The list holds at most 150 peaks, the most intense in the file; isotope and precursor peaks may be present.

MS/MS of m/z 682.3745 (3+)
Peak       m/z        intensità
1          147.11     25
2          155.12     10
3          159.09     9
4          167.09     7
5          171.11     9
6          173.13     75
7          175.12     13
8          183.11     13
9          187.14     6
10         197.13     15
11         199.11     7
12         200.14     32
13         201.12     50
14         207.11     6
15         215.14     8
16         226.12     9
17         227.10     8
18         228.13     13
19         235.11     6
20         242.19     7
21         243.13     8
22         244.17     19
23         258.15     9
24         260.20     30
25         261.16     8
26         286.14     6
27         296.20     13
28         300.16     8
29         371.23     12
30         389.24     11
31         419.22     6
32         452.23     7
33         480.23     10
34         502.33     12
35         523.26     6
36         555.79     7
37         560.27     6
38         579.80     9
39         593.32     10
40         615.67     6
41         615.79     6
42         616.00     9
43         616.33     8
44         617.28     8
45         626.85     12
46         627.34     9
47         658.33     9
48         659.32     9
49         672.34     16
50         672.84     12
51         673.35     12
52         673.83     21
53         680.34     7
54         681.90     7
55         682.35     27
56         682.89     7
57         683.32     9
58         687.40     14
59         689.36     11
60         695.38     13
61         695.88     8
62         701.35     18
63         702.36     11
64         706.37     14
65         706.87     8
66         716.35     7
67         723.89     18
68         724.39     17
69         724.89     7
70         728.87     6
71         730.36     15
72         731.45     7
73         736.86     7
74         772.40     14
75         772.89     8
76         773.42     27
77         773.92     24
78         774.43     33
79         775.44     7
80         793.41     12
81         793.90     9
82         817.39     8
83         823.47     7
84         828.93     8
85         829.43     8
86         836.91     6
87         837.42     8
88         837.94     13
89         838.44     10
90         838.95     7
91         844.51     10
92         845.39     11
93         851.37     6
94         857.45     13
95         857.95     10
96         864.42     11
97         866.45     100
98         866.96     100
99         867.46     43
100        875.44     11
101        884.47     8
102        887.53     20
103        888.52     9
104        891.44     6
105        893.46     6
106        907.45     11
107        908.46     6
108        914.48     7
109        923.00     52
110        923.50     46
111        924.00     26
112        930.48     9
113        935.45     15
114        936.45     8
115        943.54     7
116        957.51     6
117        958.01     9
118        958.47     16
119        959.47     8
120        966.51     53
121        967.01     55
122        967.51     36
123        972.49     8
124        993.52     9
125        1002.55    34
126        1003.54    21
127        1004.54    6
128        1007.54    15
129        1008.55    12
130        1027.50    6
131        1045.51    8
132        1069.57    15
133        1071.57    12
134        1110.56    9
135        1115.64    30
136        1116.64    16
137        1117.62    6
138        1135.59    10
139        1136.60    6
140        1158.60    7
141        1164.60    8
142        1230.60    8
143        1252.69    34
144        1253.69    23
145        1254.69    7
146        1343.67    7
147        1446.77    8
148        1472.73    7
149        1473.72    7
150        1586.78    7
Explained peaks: 866.45 = y16++, 866.96 = y16++ isotope, 173.13 = a2, 967.01 = y18++ isotope, 966.51 = y18++, 923.00 = y17++, 201.12 = b2, 923.50 = y17++ isotope, 867.46 = y16++ 2nd isotope, 967.51 = y18++ 2nd isotope, 1002.55 = y9, 1252.69 = y11, 774.43 = y7, 1115.64 = y10, 260.20 = y2, 773.42 = y14++, 924.00 = y17++ 2nd isotope, 147.11 = y1, 773.92 = y14++ isotope, 1253.69 = y11 isotope, 1003.54 = y9 isotope, 887.53 = y8, 723.89 = y13++, 724.39 = y13++ isotope, 1116.64 = y10 isotope, 772.40 = b15++, 687.40 = y6, 857.45 = y16-H2O++, 695.38 = y12++, 296.20 = b3-H2O, 837.94 = y15++, 183.11 = b2-H2O, 626.85 = y11++, 371.23 = b4, 389.24 = y3, 857.95 = y16-H2O++ isotope, 838.44 = y15++ isotope, 930.48 = b9, 958.01 = y18-NH3++, 258.15 = int. SLG, 616.00 = y17+++ isotope, 579.80 = b11++, 171.11 = int. LG, 1446.77 = y13, 616.33 = y17+++ 2nd isotope, 300.16 = int. LGE, 215.14 = int. LE-CO, 829.43 = b16++ isotope, 828.93 = b16++, 243.13 = int. LE, 1254.69 = y11 2nd isotope, 242.19 = y2-H2O, 724.89 = y13++ 2nd isotope, 838.95 = y15++ 2nd isotope, 914.48 = y17-NH3++, 1158.60 = b11, 775.44 = y7 isotope, 893.46 = b17++, 615.67 = y17+++, 957.51 = y18-H2O++, 286.14 = int. GEV
Top hit: LSLGEVGHHIDLSGQLELK (99%)
Chemical formula: C90H149N25O29; Monoisotopic mass: 2044.0953 Da; Mass error: +3.1 ppm; Bonds covered: 17 of 18; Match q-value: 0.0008; Protein match: Cullin-associated NEDD8-dissociated protein 1 (CAND1, Q86VP6); Residues: 840-858; Protein's organism: Homo sapiens; Precursor neutral mass: 2044.102 Da

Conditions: The material is from Homo sapiens. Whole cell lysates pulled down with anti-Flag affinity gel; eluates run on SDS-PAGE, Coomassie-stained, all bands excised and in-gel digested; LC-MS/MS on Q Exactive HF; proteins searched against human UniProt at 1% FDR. Experimental condition: material: cells; extract: anti-Flag immunoprecipitation. The proteins were cleaved with trypsin. Acquisition: HCD on Q Exactive HF.